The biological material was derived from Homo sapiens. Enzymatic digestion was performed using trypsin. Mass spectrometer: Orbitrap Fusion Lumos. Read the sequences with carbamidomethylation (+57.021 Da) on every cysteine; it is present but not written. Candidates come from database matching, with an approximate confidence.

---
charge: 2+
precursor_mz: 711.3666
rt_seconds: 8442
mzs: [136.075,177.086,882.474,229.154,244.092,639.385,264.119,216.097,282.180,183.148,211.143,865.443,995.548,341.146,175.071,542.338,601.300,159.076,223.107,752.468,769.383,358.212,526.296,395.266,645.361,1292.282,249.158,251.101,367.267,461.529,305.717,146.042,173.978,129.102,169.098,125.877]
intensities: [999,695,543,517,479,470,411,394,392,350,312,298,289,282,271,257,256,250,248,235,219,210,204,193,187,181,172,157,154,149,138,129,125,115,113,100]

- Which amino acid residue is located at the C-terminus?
  Alanine, i.e. A.

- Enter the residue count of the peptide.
  It contains 13 residues.

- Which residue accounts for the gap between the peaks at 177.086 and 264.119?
  Subtraction gives 87.033, which matches the residue mass of serine (S) (87.032).

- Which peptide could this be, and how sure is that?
  1. NEPIFPALIYSSA (prob. 0.99)

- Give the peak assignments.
  136.075: imm(Y)
177.086: y2
882.474: b8
244.092: b2
639.385: internal-PIFPAL
264.119: y3
216.097: a2
282.180: internal-PAL
183.148: internal-PI-CO
211.143: internal-PI
865.443: b8-NH3
995.548: b9
341.146: b3
175.071: internal-SS
601.300: b5
159.076: y2-H2O
223.107: internal-YS-CO
769.383: b7
358.212: internal-PIF
395.266: internal-PALI
645.361: internal-PALIYS
251.101: internal-YS
169.098: internal-PA

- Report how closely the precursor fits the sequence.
  The expected m/z is 711.3692, making the error -3.6 ppm.

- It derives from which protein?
  Presenilin-2 (PSEN2, P49810), residues 285 to 297.

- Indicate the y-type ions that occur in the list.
  y2 and y3.